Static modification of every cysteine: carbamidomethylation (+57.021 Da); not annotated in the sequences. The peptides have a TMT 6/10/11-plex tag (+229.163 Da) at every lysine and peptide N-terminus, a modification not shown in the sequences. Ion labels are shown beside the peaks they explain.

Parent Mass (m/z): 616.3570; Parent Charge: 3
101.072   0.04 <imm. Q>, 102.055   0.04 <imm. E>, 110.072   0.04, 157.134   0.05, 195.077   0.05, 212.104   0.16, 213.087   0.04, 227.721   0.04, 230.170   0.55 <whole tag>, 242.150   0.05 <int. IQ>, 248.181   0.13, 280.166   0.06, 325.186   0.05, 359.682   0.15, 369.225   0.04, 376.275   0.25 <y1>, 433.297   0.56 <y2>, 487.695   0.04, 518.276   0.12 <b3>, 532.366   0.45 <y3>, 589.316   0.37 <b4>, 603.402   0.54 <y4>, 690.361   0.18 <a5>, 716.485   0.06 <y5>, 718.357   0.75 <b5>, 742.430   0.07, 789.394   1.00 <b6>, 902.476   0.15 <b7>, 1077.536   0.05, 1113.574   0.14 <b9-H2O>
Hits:
1. SSNAEAIQTIAVGK: almost certain, 99%
Formula: C74[13C]8H141N19[15N]2O26
Mass error: -4.0 ppm
Backbone bonds with an ion: 10 of 13
Source protein: chymotrypsin (ctrb.1, Q7SX97)
Residues: 92-105
Protein's organism: Danio rerio
Residues the ladder does not order: S1-N3, Q8-T9

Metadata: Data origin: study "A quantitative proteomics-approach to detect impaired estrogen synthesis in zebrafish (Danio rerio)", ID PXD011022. The sample comes from Danio rerio. The sample: material: liver; time: 21 days exposure. Digestion protease: trypsin. Instrument | Q Exactive.